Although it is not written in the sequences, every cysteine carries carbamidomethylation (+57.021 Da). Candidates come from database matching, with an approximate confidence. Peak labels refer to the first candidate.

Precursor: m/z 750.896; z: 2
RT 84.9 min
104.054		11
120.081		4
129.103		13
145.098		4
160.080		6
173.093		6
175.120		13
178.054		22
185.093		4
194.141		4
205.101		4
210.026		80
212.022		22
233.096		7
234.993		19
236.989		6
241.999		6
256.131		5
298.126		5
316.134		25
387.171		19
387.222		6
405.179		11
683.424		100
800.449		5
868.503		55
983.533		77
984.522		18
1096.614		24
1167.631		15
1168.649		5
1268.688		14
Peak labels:
175.120 y1 +R
683.424 y6
868.503 y8 +GQ
983.533 y9 +D
1096.614 y10 +L
1268.688 y12 +TA
233.096 b2 +MT
405.179 b4 +TA
316.134 b3-18
387.171 b4-18
205.101 a2
145.098 TA-28 internal
173.093 TA internal
104.054 M immonium
Candidate: MTTALDGQPLANIR (near certain)
PTMs: none; Theoretical neutral mass: 1499.7766 Da; Explained intensity: 60%; Cleavages seen: 6 of 13; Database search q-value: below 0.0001; Residues whose order the peaks leave open: M1-T2, T3-A4, G7-Q8, P9-I13

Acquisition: Digestion protease: trypsin. Acquisition was done on Q Exactive.